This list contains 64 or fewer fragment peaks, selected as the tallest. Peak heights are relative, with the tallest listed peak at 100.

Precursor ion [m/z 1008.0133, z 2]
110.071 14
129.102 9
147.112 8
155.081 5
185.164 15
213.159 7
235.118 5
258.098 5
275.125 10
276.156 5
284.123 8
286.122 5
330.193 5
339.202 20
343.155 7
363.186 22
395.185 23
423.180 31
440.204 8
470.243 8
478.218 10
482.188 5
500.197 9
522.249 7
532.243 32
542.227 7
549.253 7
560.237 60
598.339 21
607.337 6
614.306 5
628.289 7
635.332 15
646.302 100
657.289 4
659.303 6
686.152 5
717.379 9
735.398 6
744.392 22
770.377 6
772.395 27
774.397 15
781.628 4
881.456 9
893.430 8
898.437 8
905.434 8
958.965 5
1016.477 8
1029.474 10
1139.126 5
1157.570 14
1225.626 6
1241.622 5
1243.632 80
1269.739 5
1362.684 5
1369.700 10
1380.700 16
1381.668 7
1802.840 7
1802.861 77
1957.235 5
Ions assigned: {"147.11": "y1 +K", "276.16": "y2 +E", "363.19": "y3 +S", "478.22": "y4 +D", "549.25": "y5 +A", "646.30": "y6 +P", "774.40": "y7 +K", "905.43": "y8 +M", "1243.63": "y11 +PIQ", "1380.70": "y12 +H", "1802.86": "y16", "213.16": "b2 +VL", "635.33": "b6", "772.40": "b7 +H", "1241.62": "b11", "1369.70": "b12 +K", "129.10": "y1-H2O", "628.29": "y6-H2O", "1016.48": "y9-NH3", "1225.63": "y11-H2O", "1362.68": "y12-H2O", "893.43": "y16-NH3++", "185.16": "a2", "607.34": "a6", "744.39": "a7", "155.08": "PG internal", "235.12": "HP internal", "275.13": "HH internal", "284.12": "PAD internal", "286.12": "PGM internal", "339.20": "PIQ internal", "423.18": "PGMH internal", "470.24": "PIQM internal", "500.20": "PADSE internal", "560.24": "PGMHH internal", "598.34": "PIQMK internal", "657.29": "PGMHHP internal", "110.07": "Imm-H"}
Possible sequences: {"VLPGMHHPIQMKPADSEK": "99%"}
Modified residues: none
Molecular formula: C88H143N25O25S2
Theoretical neutral mass: 2014.0128 Da
Error: -0.4 ppm
Bond coverage: 11 of 17
Precursor neutral mass: 2014.012 Da

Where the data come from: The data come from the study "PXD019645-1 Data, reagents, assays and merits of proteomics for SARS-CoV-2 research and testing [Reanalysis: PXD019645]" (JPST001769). Proteins were digested with trypsin. Instrument of acquisition: Orbitrap Fusion Lumos.